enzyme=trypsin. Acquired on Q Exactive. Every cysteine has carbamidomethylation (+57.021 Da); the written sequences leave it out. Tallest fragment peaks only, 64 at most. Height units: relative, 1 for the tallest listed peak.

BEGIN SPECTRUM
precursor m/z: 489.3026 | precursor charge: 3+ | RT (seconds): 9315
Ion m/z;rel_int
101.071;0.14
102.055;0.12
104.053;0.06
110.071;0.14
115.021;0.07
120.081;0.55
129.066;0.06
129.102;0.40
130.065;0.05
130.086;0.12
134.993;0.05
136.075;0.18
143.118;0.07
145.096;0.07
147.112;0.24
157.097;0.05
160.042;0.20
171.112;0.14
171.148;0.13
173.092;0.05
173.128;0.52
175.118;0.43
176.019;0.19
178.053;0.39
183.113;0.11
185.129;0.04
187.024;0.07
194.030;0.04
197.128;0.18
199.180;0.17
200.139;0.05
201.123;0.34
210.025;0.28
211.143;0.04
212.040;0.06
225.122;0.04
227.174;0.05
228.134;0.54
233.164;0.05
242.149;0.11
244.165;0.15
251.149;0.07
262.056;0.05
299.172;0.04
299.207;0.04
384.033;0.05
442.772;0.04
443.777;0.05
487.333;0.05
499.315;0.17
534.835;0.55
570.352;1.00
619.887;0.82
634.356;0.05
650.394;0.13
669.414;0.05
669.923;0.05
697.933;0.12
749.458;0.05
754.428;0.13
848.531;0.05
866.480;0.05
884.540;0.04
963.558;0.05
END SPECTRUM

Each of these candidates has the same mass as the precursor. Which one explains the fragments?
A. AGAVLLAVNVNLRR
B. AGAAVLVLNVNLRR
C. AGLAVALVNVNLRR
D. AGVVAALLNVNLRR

The answer is D.

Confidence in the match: 99%
Peak assignments: 175.118 -> y1; 884.540 -> y7; 442.772 -> y7++; 499.315 -> y8++; 534.835 -> y9++; 570.352 -> y10++; 619.887 -> y11++; 669.414 -> y12++; 697.933 -> y13++; 129.066 -> b2; 228.134 -> b3; 754.428 -> y6-NH3; 101.071 -> a2; 200.139 -> a3; 242.149 -> internal VAA